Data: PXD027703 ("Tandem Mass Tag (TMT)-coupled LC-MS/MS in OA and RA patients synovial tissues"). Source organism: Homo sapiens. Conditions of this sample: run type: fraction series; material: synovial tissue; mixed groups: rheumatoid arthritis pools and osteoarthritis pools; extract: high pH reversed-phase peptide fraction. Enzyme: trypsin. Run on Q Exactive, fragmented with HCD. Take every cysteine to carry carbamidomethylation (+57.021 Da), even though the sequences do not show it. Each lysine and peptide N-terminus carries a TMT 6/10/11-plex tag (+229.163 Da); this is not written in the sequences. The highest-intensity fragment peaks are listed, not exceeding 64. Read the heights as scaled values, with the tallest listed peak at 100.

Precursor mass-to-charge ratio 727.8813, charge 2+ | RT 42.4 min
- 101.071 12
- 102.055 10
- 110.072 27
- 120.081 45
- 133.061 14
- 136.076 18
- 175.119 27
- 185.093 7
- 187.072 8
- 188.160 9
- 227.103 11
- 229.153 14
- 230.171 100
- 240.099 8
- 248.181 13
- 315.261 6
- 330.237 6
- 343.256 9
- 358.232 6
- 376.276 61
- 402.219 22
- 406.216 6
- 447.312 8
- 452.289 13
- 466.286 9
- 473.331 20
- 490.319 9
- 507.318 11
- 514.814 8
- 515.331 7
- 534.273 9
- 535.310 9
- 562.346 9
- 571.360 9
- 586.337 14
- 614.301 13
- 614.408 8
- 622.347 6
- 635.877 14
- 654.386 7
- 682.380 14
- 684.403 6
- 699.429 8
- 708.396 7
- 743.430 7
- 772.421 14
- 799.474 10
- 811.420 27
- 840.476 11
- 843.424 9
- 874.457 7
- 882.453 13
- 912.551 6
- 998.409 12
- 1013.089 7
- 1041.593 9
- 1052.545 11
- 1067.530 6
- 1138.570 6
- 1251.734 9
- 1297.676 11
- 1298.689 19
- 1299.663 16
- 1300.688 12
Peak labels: y1 at 133.061, b3 at 535.310, b4 at 682.380, b5 at 811.420, b6 at 882.453, b8 at 1067.530, b9 at 1138.570, y2-NH3 at 187.072, a3 at 507.318, a4 at 654.386, imm Q at 101.071, imm E at 102.055, imm F at 120.081, cleaved tag at 230.171
Best hit: FASFEAQGALAN
Confidence: strong
Molecular formula: C63[13C]4H100N15[15N]O20
Backbone bonds with an ion: 7 of 11
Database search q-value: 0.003
Taxon: Homo sapiens
Precursor neutral mass: 1453.748 Da
Specificity: one end was not made by the enzyme
Order not fixed by the main ion series: F1-S3, Q7-G8, L10-A11